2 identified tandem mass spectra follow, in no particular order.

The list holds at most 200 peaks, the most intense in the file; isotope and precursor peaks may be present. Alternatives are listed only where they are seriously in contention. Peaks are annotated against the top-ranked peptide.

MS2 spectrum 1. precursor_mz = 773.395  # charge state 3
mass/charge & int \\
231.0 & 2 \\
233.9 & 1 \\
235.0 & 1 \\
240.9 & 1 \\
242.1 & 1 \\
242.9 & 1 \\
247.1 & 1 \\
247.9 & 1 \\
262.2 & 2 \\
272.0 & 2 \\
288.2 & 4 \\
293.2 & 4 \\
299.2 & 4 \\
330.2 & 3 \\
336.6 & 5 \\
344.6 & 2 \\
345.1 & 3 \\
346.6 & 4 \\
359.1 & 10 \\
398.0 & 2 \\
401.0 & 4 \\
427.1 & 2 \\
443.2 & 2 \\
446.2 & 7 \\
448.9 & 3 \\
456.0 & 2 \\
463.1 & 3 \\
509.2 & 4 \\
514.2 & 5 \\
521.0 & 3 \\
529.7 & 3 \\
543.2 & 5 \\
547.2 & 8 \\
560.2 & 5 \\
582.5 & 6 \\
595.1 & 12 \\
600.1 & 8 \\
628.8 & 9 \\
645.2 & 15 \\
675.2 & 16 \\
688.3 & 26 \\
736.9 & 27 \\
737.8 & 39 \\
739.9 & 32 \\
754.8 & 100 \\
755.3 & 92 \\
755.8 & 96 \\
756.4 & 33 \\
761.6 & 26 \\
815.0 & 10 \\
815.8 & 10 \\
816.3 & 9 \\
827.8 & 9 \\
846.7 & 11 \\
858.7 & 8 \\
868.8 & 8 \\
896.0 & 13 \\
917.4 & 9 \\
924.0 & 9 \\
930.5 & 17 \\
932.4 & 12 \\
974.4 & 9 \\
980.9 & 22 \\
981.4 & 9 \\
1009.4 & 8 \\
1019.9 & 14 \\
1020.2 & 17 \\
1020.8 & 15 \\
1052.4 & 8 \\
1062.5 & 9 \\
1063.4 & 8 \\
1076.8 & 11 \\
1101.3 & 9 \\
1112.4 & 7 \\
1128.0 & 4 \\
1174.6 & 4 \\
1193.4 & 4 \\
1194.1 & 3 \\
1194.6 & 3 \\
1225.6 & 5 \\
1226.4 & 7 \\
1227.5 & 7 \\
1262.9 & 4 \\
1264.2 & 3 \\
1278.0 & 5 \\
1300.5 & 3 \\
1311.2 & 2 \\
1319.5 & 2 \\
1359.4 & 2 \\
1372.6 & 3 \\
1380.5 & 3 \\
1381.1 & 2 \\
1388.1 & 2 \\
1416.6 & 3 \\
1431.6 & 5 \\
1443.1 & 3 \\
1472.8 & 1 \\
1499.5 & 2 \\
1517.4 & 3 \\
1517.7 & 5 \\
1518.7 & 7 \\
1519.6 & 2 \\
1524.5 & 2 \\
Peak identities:
262.2	y2
359.1	y3
446.2	y4
560.2	y5
688.3	y6
930.5	y8
547.2	y9(2+)
628.8	y10(2+)
868.8	y14(2+)
1062.5	b10
1225.6	b11
1517.7	b13
815.8	b14(2+)
980.9	b17(2+)
543.2	y5-17
1020.2	b18-18(2+)
917.4	y15-17(2+) or y15-18(2+)
Interpretation: LGLALNFSVFYYEIQNSPDK, 0.90

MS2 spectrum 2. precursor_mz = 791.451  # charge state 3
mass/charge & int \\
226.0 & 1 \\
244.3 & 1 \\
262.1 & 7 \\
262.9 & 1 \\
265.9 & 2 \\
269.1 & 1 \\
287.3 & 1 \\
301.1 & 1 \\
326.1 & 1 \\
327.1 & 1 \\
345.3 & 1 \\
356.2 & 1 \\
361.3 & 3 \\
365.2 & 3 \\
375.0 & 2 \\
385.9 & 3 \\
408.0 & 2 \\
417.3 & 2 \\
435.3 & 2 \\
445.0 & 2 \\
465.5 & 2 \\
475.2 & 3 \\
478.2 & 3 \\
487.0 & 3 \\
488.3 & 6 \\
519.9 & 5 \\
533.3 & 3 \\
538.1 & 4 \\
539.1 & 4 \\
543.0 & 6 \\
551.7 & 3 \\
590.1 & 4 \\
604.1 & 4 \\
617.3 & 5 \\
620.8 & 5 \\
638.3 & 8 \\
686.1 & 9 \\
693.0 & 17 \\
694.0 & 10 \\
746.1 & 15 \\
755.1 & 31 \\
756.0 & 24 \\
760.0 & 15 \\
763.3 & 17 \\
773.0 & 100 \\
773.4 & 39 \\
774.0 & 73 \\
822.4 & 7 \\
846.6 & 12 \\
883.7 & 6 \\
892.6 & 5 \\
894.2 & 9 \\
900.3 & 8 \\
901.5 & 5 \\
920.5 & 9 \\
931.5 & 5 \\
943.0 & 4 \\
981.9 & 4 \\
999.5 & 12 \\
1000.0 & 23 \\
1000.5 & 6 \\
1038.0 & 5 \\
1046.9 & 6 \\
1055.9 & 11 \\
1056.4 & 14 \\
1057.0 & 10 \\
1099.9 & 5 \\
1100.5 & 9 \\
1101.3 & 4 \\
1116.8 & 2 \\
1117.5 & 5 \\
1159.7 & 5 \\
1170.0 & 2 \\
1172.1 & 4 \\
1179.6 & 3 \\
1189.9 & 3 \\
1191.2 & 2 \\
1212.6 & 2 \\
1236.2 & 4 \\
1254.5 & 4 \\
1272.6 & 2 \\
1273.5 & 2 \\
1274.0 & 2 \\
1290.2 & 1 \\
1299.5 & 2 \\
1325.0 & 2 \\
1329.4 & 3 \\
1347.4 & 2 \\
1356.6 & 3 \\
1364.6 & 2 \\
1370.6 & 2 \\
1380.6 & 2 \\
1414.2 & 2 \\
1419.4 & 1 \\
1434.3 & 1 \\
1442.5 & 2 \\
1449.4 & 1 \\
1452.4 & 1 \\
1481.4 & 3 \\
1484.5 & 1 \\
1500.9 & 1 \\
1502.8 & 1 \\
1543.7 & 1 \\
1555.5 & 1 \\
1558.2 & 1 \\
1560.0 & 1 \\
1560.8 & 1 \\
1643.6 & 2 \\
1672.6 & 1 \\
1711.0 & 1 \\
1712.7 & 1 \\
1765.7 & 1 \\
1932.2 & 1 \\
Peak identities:
262.1	y2
488.3	y4
365.2	y6(2+)
999.5	y9
1100.5	y10
900.3	b9
1272.6	b13
822.4	b17(2+)
943.0	b19(2+)
1000.0	b20(2+)
1056.4	b21(2+)
638.3	b7-18
901.5	b9 13C
1101.3	y10 13C
1273.5	b13 13C
Interpretation: ITSVGVVMIMGALTQAALQLLSR, 0.90

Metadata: The sample was sourced from Saccharomyces cerevisiae. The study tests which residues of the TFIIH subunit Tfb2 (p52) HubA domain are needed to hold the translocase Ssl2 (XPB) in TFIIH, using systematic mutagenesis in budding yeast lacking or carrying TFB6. The proteins were cleaved with trypsin. Source instrument: Orbitrap Eclipse. The fragment scans are low resolution (about ±0.5 m/z).